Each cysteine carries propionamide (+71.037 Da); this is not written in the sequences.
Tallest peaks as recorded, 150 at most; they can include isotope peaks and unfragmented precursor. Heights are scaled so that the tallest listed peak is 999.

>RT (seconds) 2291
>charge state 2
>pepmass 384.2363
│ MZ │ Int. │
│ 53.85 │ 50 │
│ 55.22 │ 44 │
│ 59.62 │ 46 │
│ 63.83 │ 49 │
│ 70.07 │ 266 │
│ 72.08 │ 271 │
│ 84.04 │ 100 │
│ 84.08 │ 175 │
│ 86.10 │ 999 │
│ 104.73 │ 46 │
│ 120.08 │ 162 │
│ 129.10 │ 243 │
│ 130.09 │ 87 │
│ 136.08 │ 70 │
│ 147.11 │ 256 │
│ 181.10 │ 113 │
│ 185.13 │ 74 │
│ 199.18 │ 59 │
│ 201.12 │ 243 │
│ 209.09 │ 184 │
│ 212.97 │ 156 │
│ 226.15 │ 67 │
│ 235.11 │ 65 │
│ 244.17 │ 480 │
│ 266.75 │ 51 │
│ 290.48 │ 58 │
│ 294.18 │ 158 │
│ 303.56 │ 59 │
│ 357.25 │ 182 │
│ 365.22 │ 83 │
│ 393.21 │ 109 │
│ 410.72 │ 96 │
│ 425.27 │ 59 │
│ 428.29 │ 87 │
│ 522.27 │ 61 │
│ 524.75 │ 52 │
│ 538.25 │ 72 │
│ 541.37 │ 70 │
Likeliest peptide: EPLALPK
Confidence: 99%
Runners-up: nothing close
Modified residues: none
Chemical formula: C36H62N8O10
Intensity explained: 61%
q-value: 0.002
Order not fixed by the main ion series: E1-P2
Assignments: 70.07 -> P immonium, 84.04 -> E-H2O immonium, 84.08 -> K-NH3 immonium, 86.10 -> L/I immonium, 129.10 -> y1-H2O, 130.09 -> y1-NH3, 147.11 -> y1, 185.13 -> internal LA, 209.09 -> b2-H2O, 226.15 -> y2-H2O, 244.17 -> y2, 357.25 -> y3, 393.21 -> b4-H2O, 428.29 -> y4, 541.37 -> y5

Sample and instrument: This one is from Bos taurus. Sample conditions: strain: German Holstein; material: kidney cortex and medulla; medium: total mixed ration, 15% crude protein. The protease used was trypsin. Tandem mass spectra were obtained on Q Exactive HF.